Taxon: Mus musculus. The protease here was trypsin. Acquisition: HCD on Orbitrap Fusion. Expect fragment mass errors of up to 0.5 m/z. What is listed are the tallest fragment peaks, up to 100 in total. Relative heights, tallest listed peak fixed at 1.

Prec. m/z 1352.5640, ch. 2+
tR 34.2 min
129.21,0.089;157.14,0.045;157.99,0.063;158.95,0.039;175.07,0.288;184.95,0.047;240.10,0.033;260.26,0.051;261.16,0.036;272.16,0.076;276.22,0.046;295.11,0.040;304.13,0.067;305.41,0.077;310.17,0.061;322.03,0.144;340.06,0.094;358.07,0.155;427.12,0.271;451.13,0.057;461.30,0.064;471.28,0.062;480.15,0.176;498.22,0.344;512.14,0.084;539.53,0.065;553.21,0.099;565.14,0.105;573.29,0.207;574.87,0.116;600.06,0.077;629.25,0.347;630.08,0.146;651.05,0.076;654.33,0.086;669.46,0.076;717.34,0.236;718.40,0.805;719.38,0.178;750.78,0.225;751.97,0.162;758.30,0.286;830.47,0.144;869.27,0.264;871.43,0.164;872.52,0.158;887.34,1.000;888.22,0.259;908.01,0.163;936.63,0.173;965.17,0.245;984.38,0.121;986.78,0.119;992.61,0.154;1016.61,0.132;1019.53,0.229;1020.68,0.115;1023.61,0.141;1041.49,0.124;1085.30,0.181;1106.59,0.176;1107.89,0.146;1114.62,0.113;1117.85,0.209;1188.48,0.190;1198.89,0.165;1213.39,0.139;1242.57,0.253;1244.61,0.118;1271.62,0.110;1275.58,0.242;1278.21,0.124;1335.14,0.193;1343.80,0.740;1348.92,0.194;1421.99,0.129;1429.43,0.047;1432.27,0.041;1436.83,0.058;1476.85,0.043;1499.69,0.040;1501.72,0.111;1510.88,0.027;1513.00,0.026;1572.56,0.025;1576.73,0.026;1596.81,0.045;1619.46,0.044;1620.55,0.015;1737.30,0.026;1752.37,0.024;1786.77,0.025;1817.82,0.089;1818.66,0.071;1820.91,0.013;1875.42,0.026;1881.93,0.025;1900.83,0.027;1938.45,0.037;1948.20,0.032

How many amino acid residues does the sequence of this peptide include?
The peptide has 26 residues.

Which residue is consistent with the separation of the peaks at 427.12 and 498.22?
Taking the difference yields 71.10, in agreement with alanine (A), residue mass 71.04.

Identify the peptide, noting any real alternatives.
DSHSAMEEPTGSEASAQNGTGSPWDR (0.99)

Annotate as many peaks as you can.
887.34 = b8, 1343.80 = p-H2O²⁺, 629.25 = b6, 498.22 = b5, 175.07 = a2 or y1, 758.30 = b7, 427.12 = b4, 869.27 = b8-H2O, 888.22 = b8 M+1, 1242.57 = y24-H2O²⁺, 965.17 = y19-H2O²⁺, 1275.58 = y12, 717.34 = y6, 573.29 = y4, 1188.48 = y11, 1085.30 = b10, 480.15 = b5-H2O, 630.08 = b6 M+1, 322.03 = b3-H2O, 984.38 = b9, 340.06 = b3, 1817.82 = y18, 272.16 = y2-H2O, 1818.66 = y18 M+1, 1429.43 = b14, 184.95 = b2-H2O, 157.14 = y1-H2O

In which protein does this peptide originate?
Pleckstrin homology domain-containing family G member 3 (Plekhg3, Q4VAC9), residues 31 to 56.

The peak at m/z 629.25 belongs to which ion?
mz=629.25; ion=b6; description=the first 6 residues (DSHSAM), charge 1+